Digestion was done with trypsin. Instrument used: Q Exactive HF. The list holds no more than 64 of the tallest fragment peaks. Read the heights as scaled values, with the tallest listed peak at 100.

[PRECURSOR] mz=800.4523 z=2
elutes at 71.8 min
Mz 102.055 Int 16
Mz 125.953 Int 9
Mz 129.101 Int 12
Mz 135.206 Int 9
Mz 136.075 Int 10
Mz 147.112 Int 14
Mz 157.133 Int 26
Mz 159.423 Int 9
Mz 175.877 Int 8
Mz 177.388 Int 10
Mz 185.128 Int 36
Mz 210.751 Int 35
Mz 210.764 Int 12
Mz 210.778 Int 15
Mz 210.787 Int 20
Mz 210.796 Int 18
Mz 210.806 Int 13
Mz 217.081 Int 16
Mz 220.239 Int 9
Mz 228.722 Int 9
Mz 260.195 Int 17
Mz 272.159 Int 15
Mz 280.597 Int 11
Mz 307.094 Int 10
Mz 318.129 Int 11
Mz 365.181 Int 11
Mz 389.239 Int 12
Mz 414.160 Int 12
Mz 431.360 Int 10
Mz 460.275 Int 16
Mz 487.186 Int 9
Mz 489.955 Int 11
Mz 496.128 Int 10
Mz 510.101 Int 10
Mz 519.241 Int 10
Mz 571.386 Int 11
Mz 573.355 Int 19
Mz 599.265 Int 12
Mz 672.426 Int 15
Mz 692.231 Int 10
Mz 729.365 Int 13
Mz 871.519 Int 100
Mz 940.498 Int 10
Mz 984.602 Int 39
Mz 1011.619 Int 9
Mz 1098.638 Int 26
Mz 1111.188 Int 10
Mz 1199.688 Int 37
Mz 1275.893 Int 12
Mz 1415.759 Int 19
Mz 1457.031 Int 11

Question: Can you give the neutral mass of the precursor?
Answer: Applying (m/z − 1.00728) × 2 yields 1598.890 Da.

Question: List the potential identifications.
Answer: LASETNIAQVLAELK [confident]

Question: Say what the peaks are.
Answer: y1 (147.112), y2 (260.195), y3 (389.239), y4 (460.275), y5 (573.355), y6 (672.426), y8 (871.519), y9 (984.602), y10 (1098.638), y11 (1199.688), y13 (1415.759), b2 (185.128), b3 (272.159), b7 (729.365), y1-18 (129.101), b6-17 (599.265), a2 (157.133), internal-SE (217.081), internal-SET (318.129), E immonium (102.055)

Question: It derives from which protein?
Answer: AP complex subunit beta (LOC116292641, A0A6P8HJ22, Actinia tenebrosa), residues 346 to 360.

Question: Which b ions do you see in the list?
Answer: b2, b3 and b7.

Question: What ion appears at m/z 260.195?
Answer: The m/z 260.195 peak is y2, meaning the last 2 residues (LK), charge 1+.